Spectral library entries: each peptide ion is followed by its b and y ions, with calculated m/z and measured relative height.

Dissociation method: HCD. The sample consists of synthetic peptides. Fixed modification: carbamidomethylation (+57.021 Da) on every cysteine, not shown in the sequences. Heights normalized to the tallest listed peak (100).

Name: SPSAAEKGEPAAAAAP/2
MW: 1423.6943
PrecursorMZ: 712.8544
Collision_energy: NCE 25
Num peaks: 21
116.071 13 y1+
185.092 1 b2+
187.108 14 y2+
258.145 1 y3+
343.161 1 b4+
414.198 3 b5+
513.249 3 b11++
543.241 3 b6+
548.767 17 b12++
568.309 2 y7+
584.286 59 b13++
619.804 100 b14++
655.323 46 b15++
671.336 2 b7+
754.373 1 y9+
857.400 7 b9+
1025.490 2 b11+
1096.527 4 b12+
1167.564 4 b13+
1238.601 10 b14+
1309.638 9 b15+

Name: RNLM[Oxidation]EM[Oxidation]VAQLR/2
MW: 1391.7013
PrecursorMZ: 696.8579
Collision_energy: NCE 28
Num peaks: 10
175.119 100 y1+
288.203 11 y2+
489.231 10 b8++
553.260 8 b9++
660.313 33 b5+
733.403 16 y6+
906.417 12 b7+
977.454 9 b8+
1105.513 16 b9+
1218.597 25 b10+

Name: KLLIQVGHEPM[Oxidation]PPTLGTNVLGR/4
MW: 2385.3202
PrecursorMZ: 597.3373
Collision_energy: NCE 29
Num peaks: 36
175.119 16 y1+
232.140 23 y2+
242.186 4 b2+
279.672 2 y5++
330.195 3 y6++
345.224 75 y3+
355.270 4 b3+
358.706 2 y7++
415.248 2 y8++
421.569 9 b11+++
444.293 26 y4+
445.285 7 b8++
468.354 9 b4+
509.806 19 b9++
519.953 10 b14+++
558.332 58 b10++
558.336 58 y5+
562.825 18 y11++
576.655 4 b16+++
597.645 19 y17+++
631.850 100 b11++
659.383 15 y6+
680.376 11 b12++
681.375 11 b19+++
695.481 5 b6+
716.405 54 y7+
779.427 33 b14++
829.489 17 y8+
835.969 9 b15++
864.479 14 b16++
915.003 4 b17++
930.537 5 y9+
972.025 6 b18++
1018.604 10 b9+
1027.589 3 y10+
1262.693 9 b11+

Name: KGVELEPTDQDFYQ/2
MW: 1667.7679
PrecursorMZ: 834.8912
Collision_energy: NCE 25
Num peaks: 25
147.076 74 y1+
186.124 1 b2+
285.192 3 b3+
310.140 100 y2+
414.235 6 b4+
457.208 8 y3+
527.319 17 b5+
549.277 3 b10++
572.235 3 y4+
606.791 29 b11++
656.361 79 b6+
680.325 22 b12++
700.294 3 y5+
761.857 17 b13++
815.321 3 y6+
854.462 8 b8+
916.368 1 y7+
969.489 9 b9+
1013.421 39 y8+
1097.547 10 b10+
1142.464 5 y9+
1212.574 27 b11+
1255.548 1 y10+
1359.643 48 b12+
1522.706 15 b13+

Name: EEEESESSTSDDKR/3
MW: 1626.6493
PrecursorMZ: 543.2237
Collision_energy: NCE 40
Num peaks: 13
175.119 66 y1+
259.092 26 b2+
303.214 100 y2+
361.177 9 y6++
404.693 14 y7++
418.241 28 y3+
533.268 10 y4+
556.247 8 y10++
620.300 49 y5+
721.348 52 y6+
808.380 31 y7+
895.412 53 y8+
1111.486 11 y10+

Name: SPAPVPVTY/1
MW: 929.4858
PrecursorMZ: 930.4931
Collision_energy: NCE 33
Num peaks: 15
182.081 5 y1+
185.092 22 b2+
256.129 42 b3+
283.129 65 y2+
353.182 52 b4+
382.197 4 y3+
452.250 53 b5+
479.250 100 y4+
549.303 4 b6+
578.318 3 y5+
648.372 6 b7+
675.371 9 y6+
746.408 1 y7+
749.419 2 b8+
843.461 1 y8+

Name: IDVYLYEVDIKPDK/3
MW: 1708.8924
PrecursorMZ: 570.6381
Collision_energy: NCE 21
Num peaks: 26
147.113 2 y1+
229.118 40 b2+
300.689 2 y5++
328.187 17 b3+
358.203 1 y6++
359.193 6 y3+
407.737 3 y7++
472.258 3 y8++
487.287 3 y4+
491.250 7 b4+
553.790 26 y9++
600.372 4 y5+
604.334 5 b5+
610.332 41 y10++
691.864 80 y11++
715.398 6 y6+
741.398 100 y12++
767.397 2 b6+
798.911 76 y13++
814.467 5 y7+
896.440 2 b7+
943.509 4 y8+
995.508 1 b8+
1106.573 5 y9+
1110.535 1 b9+
1219.657 2 y10+

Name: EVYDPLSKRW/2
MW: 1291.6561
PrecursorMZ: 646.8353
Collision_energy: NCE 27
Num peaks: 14
205.097 18 y1+
229.118 32 b2+
361.198 5 y2+
393.735 46 y6++
451.248 13 y7++
507.209 12 b4+
532.780 45 y8++
544.790 15 b9++
576.325 10 y4+
582.314 12 y9++
689.409 4 y5+
786.462 100 y6+
901.489 22 y7+
1064.552 36 y8+

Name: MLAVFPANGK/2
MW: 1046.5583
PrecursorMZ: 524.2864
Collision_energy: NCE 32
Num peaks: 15
147.113 1 y1+
204.134 2 y2+
243.637 1 y5++
245.132 60 b2+
316.169 50 b3+
317.171 10 y6++
318.177 16 y3+
366.706 1 y7++
389.214 4 y4+
415.237 5 b4+
486.267 100 y5+
633.336 70 y6+
732.404 28 y7+
803.441 70 y8+
916.525 10 y9+

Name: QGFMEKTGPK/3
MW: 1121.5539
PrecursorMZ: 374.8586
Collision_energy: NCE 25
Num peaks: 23
122.586 1 y2++
147.113 13 y1+
151.097 1 y3++
186.087 2 b2+
201.621 3 y4++
244.166 18 y2+
265.668 13 y5++
301.187 34 y3+
330.190 25 y6++
333.156 4 b3+
361.171 1 b6++
395.710 100 y7++
402.235 62 y4+
440.205 1 b8++
464.196 1 b4+
469.244 27 y8++
488.731 11 b9++
497.755 34 y9++
530.330 30 y5+
659.372 38 y6+
721.334 1 b6+
790.413 14 y7+
937.481 1 y8+

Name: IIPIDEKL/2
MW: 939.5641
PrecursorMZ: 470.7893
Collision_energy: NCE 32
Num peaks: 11
132.102 9 y1+
227.175 29 b2+
260.197 18 y2+
324.228 1 b3+
357.705 100 y6++
389.239 20 y3+
414.247 1 y7++
504.266 42 y4+
617.350 23 y5+
714.403 100 y6+
827.487 1 y7+